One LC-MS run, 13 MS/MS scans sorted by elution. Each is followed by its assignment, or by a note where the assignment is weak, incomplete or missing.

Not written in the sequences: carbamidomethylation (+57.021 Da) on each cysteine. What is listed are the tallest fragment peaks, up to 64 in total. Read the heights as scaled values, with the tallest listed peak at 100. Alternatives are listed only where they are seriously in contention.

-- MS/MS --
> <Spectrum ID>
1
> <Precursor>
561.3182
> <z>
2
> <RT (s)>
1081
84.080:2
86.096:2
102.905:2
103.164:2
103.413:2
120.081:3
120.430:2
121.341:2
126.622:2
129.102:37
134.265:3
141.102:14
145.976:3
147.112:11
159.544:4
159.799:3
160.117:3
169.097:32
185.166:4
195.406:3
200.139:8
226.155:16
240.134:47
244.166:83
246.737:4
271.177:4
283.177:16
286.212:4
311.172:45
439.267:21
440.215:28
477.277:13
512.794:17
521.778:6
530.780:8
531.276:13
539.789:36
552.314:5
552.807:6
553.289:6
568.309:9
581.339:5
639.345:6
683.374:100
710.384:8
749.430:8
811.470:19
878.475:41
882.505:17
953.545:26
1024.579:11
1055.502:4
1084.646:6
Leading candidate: PAAAKPAAAEPK
Probability correct: 99%
Labelled peaks:
* 84.08 = K-NH3 immonium
* 129.10 = y1-H2O
* 141.10 = a2
* 147.11 = y1
* 169.10 = b2
* 200.14 = internal-AK
* 226.16 = y2-H2O
* 240.13 = b3
* 244.17 = y2
* 271.18 = internal-AAK
* 283.18 = a4
* 311.17 = b4
* 439.27 = b5
* 440.22 = internal-PAAAE
* 477.28 = y10++
* 512.79 = y11++
* 552.31 = p-H2O++
* 552.81 = p-NH3++
* 568.31 = y6-H2O
* 683.37 = y7
* 749.43 = b9
* 811.47 = y8
* 878.48 = b10
* 882.51 = y9
* 953.55 = y10
* 1024.58 = y11

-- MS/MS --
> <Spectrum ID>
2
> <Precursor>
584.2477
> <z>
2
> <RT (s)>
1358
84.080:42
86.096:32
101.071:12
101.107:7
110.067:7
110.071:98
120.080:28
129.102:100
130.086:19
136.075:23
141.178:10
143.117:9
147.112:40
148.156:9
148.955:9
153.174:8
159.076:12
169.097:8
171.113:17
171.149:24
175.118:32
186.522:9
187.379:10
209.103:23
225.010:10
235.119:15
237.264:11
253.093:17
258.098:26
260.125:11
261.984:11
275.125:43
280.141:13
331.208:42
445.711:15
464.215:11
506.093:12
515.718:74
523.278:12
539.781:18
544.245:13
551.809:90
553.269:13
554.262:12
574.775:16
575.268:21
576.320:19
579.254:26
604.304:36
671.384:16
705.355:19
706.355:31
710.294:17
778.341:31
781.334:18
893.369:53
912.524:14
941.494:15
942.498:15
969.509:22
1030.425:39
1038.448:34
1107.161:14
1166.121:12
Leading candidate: HHDSFSM[Dioxidation]FK
Probability correct: 90%
Labelled peaks:
* 84.08 = K-NH3 immonium
* 101.11 = K immonium
* 110.07 = H immonium
* 120.08 = F immonium
* 129.10 = y1-H2O
* 130.09 = y1-NH3
* 147.11 = y1
* 275.13 = b2
* 515.72 = y8++
* 544.25 = y4
* 778.34 = y6
* 893.37 = y7
* 1030.43 = y8

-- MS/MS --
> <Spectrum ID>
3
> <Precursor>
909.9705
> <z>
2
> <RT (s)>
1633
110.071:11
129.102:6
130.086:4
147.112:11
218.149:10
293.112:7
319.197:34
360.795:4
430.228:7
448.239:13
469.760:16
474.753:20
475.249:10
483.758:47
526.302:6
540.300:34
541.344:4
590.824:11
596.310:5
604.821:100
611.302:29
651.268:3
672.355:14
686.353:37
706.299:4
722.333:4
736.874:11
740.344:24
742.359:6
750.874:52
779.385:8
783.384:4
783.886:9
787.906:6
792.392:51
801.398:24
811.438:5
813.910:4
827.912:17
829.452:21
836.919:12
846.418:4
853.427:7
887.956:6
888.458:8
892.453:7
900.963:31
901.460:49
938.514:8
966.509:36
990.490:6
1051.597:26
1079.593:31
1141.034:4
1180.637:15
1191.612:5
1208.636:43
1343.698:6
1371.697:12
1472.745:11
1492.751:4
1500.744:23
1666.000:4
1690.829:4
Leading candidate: RGITINSSHIEYETAK
Probability correct: 99%
Labelled peaks:
* 110.07 = H immonium
* 129.10 = y1-H2O
* 130.09 = y1-NH3
* 147.11 = y1
* 218.15 = y2
* 293.11 = internal-EY
* 319.20 = y3
* 430.23 = y4-H2O
* 448.24 = y4
* 474.75 = b9-H2O++
* 475.25 = b9-NH3++
* 483.76 = b9++
* 540.30 = b10++
* 541.34 = b5
* 596.31 = b11-NH3++
* 604.82 = b11++
* 611.30 = y5
* 686.35 = b12++
* 722.33 = y6-H2O
* 740.34 = y6
* 742.36 = b13-NH3++
* 750.87 = b13++
* 792.39 = b14-H2O++
* 801.40 = b14++
* 811.44 = b8-H2O
* 827.91 = b15-H2O++
* 829.45 = b8
* 836.92 = b15++
* 853.43 = y7
* 900.96 = p-H2O++
* 901.46 = p-NH3++
* 938.51 = a9
* 966.51 = b9
* 990.49 = y8
* 1051.60 = a10
* 1079.59 = b10
* 1180.64 = a11
* 1191.61 = b11-NH3
* 1208.64 = b11
* 1343.70 = a12
* 1371.70 = b12
* 1472.75 = a13
* 1500.74 = b13

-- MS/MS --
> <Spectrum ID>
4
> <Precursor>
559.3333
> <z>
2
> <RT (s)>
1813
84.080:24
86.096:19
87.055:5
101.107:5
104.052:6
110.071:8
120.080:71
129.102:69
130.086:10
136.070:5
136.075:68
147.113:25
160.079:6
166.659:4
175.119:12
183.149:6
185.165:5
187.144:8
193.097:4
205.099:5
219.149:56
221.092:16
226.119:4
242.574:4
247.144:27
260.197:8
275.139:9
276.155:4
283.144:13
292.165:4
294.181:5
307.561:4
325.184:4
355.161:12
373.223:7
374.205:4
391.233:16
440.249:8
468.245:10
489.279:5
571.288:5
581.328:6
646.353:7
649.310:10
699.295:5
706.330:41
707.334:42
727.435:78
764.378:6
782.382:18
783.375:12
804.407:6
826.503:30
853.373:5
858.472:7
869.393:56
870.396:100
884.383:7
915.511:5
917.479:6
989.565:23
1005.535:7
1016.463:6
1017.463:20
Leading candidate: KYVPE[Methyl]NILK
Probability correct: 85%
Not ruled out: something else, probability 15%
Labelled peaks:
* 84.08 = K-NH3 immonium
* 86.10 = L/I immonium
* 87.06 = N immonium
* 101.11 = a1
* 129.10 = y1-H2O
* 130.09 = y1-NH3
* 136.08 = Y immonium
* 147.11 = y1
* 260.20 = y2
* 275.14 = b2-NH3
* 292.17 = b2
* 355.16 = internal-PE[Methyl]N
* 373.22 = b3-H2O
* 374.21 = b3-NH3
* 391.23 = b3
* 468.25 = internal-PE[Methyl]NI
* 581.33 = internal-PE[Methyl]NIL
* 727.44 = y6
* 826.50 = y7
* 858.47 = b7
* 989.57 = y8

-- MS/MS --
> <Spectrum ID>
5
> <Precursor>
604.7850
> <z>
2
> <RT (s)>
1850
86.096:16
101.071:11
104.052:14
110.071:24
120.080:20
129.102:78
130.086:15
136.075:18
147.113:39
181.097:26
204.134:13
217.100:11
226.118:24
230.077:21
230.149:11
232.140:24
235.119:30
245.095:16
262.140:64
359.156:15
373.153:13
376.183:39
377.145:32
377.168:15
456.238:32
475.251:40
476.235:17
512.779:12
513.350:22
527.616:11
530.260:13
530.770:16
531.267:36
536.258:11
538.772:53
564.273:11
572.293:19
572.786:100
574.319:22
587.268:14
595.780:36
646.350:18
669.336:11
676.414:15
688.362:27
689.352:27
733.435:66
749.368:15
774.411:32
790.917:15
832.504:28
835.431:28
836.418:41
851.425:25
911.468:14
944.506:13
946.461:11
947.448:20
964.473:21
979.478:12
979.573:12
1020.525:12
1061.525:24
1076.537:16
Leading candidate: M[Oxidation]PQFN[Deamidated]VVNDK
Probability correct: 90%
Labelled peaks:
* 101.07 = Q immonium
* 104.05 = M immonium
* 120.08 = F immonium
* 129.10 = y1-H2O
* 130.09 = y1-NH3
* 147.11 = y1
* 181.10 = b2-CH4SO
* 217.10 = a2
* 245.10 = b2
* 262.14 = y2
* 359.16 = y3-NH3
* 373.15 = b3
* 376.18 = y3
* 475.25 = y4
* 531.27 = y9++
* 572.79 = p-CH4SO++
* 574.32 = y5
* 595.78 = p-H2O++
* 689.35 = y6
* 836.42 = y7
* 946.46 = y8-H2O
* 964.47 = y8
* 1061.53 = y9

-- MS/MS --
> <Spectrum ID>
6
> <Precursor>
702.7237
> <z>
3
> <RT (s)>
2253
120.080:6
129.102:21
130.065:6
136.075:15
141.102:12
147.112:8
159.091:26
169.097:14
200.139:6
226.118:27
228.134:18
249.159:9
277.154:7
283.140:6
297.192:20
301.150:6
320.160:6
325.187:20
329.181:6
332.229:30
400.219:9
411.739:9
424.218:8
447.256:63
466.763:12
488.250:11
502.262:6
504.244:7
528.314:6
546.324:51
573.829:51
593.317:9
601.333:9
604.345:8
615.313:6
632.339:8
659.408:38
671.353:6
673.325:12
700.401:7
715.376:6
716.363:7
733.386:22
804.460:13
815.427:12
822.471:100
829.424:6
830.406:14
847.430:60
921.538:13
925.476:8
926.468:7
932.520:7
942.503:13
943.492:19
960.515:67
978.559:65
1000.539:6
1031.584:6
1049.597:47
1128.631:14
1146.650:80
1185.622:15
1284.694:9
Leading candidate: LNTKFENLPAGVYIVN[Deamidated]GKK
Probability correct: 90%
Labelled peaks:
* 120.08 = F immonium
* 129.10 = y1-H2O
* 136.08 = Y immonium
* 141.10 = internal-PA-CO
* 147.11 = y1
* 169.10 = internal-PA
* 200.14 = a2
* 226.12 = internal-PAG
* 228.13 = b2
* 249.16 = internal-YI-CO
* 277.15 = internal-YI
* 301.15 = internal-N[Deamidated]GK
* 320.16 = internal-GVY
* 325.19 = internal-NLP
* 329.18 = b3
* 332.23 = y3
* 400.22 = internal-VN[Deamidated]GK
* 411.74 = y7++
* 424.22 = b7++
* 447.26 = y4
* 488.25 = internal-PAGVY
* 504.24 = internal-FENL
* 546.32 = y5
* 573.83 = y11++
* 593.32 = b11++
* 601.33 = internal-PAGVYI
* 604.35 = b5
* 659.41 = y6
* 715.38 = b6-H2O
* 716.36 = b6-NH3
* 733.39 = b6
* 822.47 = y7
* 829.42 = b7-H2O
* 830.41 = b7-NH3
* 847.43 = b7
* 921.54 = y8
* 932.52 = a8
* 942.50 = b8-H2O
* 943.49 = b8-NH3
* 960.52 = b8
* 978.56 = y9
* 1049.60 = y10
* 1146.65 = y11
* 1185.62 = b11
* 1284.69 = b12

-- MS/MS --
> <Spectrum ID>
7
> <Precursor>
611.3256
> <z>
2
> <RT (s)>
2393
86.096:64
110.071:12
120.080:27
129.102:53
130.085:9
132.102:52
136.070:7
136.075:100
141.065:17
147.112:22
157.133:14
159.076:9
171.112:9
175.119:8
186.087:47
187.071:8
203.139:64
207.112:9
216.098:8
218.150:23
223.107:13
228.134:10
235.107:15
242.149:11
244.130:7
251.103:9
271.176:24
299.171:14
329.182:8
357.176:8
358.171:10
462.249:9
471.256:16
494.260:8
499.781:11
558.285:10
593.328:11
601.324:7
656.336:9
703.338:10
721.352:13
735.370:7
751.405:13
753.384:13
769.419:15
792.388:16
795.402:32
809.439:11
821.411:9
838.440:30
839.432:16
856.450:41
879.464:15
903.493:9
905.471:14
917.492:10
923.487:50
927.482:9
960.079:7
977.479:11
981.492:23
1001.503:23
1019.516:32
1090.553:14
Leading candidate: GGALNDKLSYAL
Probability correct: 99%
Labelled peaks:
* 86.10 = L/I immonium
* 132.10 = y1
* 136.08 = Y immonium
* 186.09 = b3
* 203.14 = y2
* 207.11 = internal-YA-CO
* 223.11 = internal-SY-CO
* 228.13 = internal-LN
* 235.11 = internal-YA
* 242.15 = internal-GAL
* 244.13 = internal-DK
* 251.10 = internal-SY
* 271.18 = a4
* 299.17 = b4
* 358.17 = internal-NDK
* 462.25 = y8++
* 471.26 = internal-LNDK
* 656.34 = b7
* 751.41 = b8-H2O
* 769.42 = b8
* 809.44 = y7
* 838.44 = b9-H2O
* 839.43 = b9-NH3
* 856.45 = b9
* 905.47 = y8-H2O
* 923.49 = y8
* 1001.50 = b10-H2O
* 1019.52 = b10
* 1090.55 = b11

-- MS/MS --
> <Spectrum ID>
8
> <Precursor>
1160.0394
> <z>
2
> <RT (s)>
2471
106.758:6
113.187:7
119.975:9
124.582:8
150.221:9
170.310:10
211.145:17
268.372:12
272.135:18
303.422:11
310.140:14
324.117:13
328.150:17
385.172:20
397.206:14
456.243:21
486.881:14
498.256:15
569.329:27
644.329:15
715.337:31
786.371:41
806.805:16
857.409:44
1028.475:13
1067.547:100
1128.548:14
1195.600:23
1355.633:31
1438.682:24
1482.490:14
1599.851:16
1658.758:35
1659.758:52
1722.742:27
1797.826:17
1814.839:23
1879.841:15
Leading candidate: LPTEGVGYM[Oxidation]CQPLAANSEID[Dehydrated]R
Probability correct: 75%
Not ruled out: something else, probability 25%
Labelled peaks:
* 211.15 = b2
* 272.14 = y2
* 310.14 = internal-PTE-H2O
* 328.15 = internal-PTE
* 385.17 = internal-PTEG
* 498.26 = b5
* 715.34 = y6
* 786.37 = y7
* 857.41 = y8
* 1067.55 = y10
* 1195.60 = y11
* 1355.63 = y12
* 1438.68 = y13-CH4SO
* 1658.76 = y15-CH4SO
* 1659.76 = y15-CH4SO isotope
* 1722.74 = y15
* 1814.84 = y17-CH4SO

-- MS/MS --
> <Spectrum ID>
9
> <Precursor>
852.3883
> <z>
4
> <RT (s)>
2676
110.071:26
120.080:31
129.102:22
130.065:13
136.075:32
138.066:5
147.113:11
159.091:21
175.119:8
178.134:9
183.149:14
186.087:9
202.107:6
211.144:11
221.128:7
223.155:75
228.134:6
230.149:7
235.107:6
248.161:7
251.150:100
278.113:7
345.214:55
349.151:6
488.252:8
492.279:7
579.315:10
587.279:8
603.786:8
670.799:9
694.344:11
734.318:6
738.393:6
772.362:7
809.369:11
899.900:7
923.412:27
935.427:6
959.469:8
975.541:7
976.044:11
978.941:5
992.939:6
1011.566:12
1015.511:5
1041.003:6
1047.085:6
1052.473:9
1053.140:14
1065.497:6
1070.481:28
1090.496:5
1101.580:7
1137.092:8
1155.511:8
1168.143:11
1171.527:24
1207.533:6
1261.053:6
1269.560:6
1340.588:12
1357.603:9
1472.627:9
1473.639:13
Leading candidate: HLPIYNM[Oxidation]DKDN[Deamidated]DKTTFDWIFNDDGFPTK isolated at M+2
Probability correct: 70%
Not ruled out: HLPIYNM[Oxidation]DKDNDKTTFDWIFN[Deamidated]DDGFPTK isolated at M+2, probability 15%; something else, probability 15%
Labelled peaks, taking the likeliest candidate:
* 110.07 = H immonium
* 120.08 = F immonium
* 129.10 = y1-H2O
* 136.08 = Y immonium
* 147.11 = y1
* 159.09 = W immonium
* 183.15 = internal-LP-CO
* 211.14 = internal-LP
* 223.16 = a2
* 230.15 = y2-H2O
* 248.16 = y2
* 251.15 = b2
* 278.11 = internal-YN
* 345.21 = y3
* 488.25 = internal-PIYN
* 492.28 = y4
* 670.80 = b11-H2O++
* 738.39 = b6
* 1053.14 = b26+++
* 1340.59 = b11-H2O
* 1472.63 = y24++
* 1473.64 = b12

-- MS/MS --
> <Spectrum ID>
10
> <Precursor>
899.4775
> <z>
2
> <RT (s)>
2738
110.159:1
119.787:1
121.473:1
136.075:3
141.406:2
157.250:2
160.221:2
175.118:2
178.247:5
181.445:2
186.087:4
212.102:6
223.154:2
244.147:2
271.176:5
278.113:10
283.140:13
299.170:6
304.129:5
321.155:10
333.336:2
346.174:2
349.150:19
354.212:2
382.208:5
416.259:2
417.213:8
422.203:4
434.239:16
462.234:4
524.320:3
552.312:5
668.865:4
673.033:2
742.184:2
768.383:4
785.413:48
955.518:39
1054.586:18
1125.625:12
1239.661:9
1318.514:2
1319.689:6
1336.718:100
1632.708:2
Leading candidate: YGGALPNAVGIPEE[Methyl]QLR
Probability correct: 45%
Not ruled out: YGGALPNAVGIPE[Methyl]EQLR, probability 45%
The site of the modification is ambiguous.
Labelled peaks, taking the likeliest candidate:
* 136.08 = Y immonium
* 175.12 = y1
* 186.09 = internal-NA
* 212.10 = internal-PN
* 271.18 = y2-NH3
* 278.11 = b3
* 283.14 = internal-PNA
* 299.17 = internal-GGAL
* 321.16 = a4
* 349.15 = b4
* 382.21 = internal-PNAV
* 416.26 = y3
* 434.24 = a5
* 462.23 = b5
* 552.31 = internal-PNAVGI
* 668.87 = y12++
* 768.38 = y6-NH3
* 785.41 = y6
* 955.52 = y8
* 1054.59 = y9
* 1125.63 = y10
* 1319.69 = y12-NH3
* 1336.72 = y12

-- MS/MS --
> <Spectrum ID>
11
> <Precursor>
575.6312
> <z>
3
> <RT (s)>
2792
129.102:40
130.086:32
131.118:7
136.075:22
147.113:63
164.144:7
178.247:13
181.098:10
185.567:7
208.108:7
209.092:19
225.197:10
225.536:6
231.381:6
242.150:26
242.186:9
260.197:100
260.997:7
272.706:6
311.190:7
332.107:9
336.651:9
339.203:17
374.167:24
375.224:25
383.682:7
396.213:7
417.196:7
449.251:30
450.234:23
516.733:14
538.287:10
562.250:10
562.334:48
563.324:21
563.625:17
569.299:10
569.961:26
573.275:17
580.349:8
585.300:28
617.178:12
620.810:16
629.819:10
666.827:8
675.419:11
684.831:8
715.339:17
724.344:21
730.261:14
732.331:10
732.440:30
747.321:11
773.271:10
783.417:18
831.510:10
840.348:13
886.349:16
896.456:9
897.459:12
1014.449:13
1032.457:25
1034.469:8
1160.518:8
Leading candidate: QPLQLLGVEGQYDIK, carrying an aluminium ion in place of three protons (+23.958 Da) at an undetermined site
Probability correct: 90%
Labelled peaks:
* 129.10 = y1-H2O
* 130.09 = y1-NH3
* 136.08 = Y immonium
* 147.11 = y1
* 208.11 = b2-H2O
* 209.09 = b2-NH3
* 242.15 = internal-LQ
* 242.19 = y2-H2O
* 260.20 = y2
* 336.65 = y5-H2O++
* 339.20 = b3
* 374.17 = y6++
* 449.25 = b4-H2O
* 450.23 = b4-NH3
* 516.73 = y9++
* 562.25 = y4
* 562.33 = b5-H2O
* 563.32 = b5-NH3
* 569.96 = p-NH3+++
* 573.28 = y10++
* 580.35 = b5
* 620.81 = y11-H2O++
* 629.82 = y11++
* 675.42 = b6-H2O
* 732.44 = b7-H2O
* 747.32 = y6
* 831.51 = b8-H2O
* 1014.45 = y9-H2O
* 1032.46 = y9

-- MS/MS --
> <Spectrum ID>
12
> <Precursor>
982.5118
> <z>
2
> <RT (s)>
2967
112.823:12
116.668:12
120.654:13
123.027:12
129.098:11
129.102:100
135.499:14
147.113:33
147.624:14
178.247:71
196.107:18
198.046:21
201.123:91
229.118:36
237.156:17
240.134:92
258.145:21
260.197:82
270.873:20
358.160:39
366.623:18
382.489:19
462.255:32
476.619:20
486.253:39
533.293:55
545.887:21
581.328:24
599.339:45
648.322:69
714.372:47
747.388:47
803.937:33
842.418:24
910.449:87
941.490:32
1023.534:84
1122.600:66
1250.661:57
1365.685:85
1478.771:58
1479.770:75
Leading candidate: DIEKLDQVLYVDASDLK
Probability correct: 99%
Labelled peaks:
* 129.10 = y1-H2O
* 147.11 = y1
* 201.12 = a2
* 229.12 = b2
* 240.13 = internal-EK-H2O
* 258.15 = internal-EK
* 260.20 = y2
* 358.16 = b3
* 462.26 = y4
* 486.25 = b4
* 533.29 = y5
* 581.33 = b5-H2O
* 599.34 = b5
* 648.32 = y6
* 714.37 = b6
* 747.39 = y7
* 803.94 = y14++
* 842.42 = b7
* 910.45 = y8
* 941.49 = b8
* 1023.53 = y9
* 1122.60 = y10
* 1250.66 = y11
* 1365.69 = y12
* 1478.77 = y13
* 1479.77 = y13 isotope

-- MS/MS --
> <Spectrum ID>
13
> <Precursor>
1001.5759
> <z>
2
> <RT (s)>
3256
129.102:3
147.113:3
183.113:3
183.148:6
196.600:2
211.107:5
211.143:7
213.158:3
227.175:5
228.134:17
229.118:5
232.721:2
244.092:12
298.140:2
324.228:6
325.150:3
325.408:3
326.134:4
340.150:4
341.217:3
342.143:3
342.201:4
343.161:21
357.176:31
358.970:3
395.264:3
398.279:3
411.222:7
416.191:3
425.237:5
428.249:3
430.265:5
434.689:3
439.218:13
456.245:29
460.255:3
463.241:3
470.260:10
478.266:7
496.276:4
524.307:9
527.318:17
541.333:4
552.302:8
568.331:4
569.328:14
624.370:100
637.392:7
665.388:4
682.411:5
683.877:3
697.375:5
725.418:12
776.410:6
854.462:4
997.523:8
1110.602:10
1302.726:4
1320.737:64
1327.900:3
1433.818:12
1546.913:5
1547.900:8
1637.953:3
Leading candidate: LNEVLLPIIE[Methyl]ETPPPSVK
Probability correct: 85%
Not ruled out: something else, probability 15%
Labelled peaks:
* 129.10 = y1-H2O
* 147.11 = y1
* 183.15 = internal-LP-CO
* 211.11 = b2-NH3
* 211.14 = internal-LP
* 213.16 = internal-VL
* 227.18 = internal-LL
* 228.13 = b2
* 229.12 = internal-EV
* 244.09 = internal-NE
* 324.23 = internal-LLP
* 325.15 = internal-NEV-H2O
* 340.15 = b3-NH3
* 342.20 = internal-EVL
* 343.16 = internal-NEV
* 357.18 = b3
* 428.25 = a4
* 430.27 = y4
* 439.22 = b4-NH3
* 456.25 = b4
* 478.27 = internal-PPPSV
* 527.32 = y5
* 541.33 = a5
* 552.30 = b5-NH3
* 569.33 = b5
* 624.37 = y6
* 665.39 = b6-NH3
* 682.41 = b6
* 697.38 = internal-PIIE[Methyl]ET
* 725.42 = y7
* 854.46 = y8
* 997.52 = y9
* 1110.60 = y10
* 1302.73 = y12-H2O
* 1320.74 = y12
* 1433.82 = y13
* 1546.91 = y14

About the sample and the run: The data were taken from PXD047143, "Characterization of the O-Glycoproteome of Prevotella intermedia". The sample was taken from Prevotella intermedia ATCC 25611 = DSM 20706. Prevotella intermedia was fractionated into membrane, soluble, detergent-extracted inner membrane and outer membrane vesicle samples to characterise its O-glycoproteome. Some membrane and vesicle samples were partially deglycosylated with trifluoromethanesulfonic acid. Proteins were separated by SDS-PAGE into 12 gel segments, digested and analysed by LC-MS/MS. Conditions of this sample: strain: ATCC 25611. Protein cleavage by trypsin. Acquisition instrument: Orbitrap Fusion Lumos.